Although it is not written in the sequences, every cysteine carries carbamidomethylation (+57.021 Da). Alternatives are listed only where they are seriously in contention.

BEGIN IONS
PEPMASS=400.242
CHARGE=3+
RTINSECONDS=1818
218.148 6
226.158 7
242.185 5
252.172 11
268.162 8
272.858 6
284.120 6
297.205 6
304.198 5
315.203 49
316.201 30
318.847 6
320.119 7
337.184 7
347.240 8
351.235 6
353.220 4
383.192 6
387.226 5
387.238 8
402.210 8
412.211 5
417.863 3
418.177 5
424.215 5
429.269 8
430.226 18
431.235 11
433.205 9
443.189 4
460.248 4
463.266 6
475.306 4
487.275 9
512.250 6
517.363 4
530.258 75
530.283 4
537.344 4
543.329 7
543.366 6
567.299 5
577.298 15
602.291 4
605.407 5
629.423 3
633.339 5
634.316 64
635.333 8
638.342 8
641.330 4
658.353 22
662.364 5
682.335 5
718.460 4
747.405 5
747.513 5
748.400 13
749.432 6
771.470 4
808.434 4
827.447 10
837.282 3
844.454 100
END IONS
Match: ILKPIGFDPAK
Confidence: 0.99
Could also be: none
Chemical formula: C58H95N13O14
Monoisotopic mass: 1197.7121 Da
Cleavages seen: 8 of 10
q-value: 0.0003
Protein: Xaa-pro dipeptidyl-peptidase (CCNA_02237, A0A0H3CBJ5)
Neutral mass: 1197.704 Da
Cleavage: one end was not made by the enzyme
Order not fixed by the main ion series: L2-K3, A10-K11
Peak annotations:
y(2) +AK	218.148
y(3) +P	315.203
y(4) +D	430.226
y(5) +F	577.298
y(6) +G	634.316
y(7) +I	747.405
y(8) +P	844.454
y(10)++ +LK	543.329
y(4)-H2O	412.211
b(6)-NH3	605.407
internal IGFD	433.205
internal PIGFD	530.258

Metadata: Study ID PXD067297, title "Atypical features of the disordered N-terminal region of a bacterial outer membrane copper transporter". The biological source of the sample is Caulobacter vibrioides NA1000. For digestion, trypsin was used. The mass spectrometer was timsTOF Pro.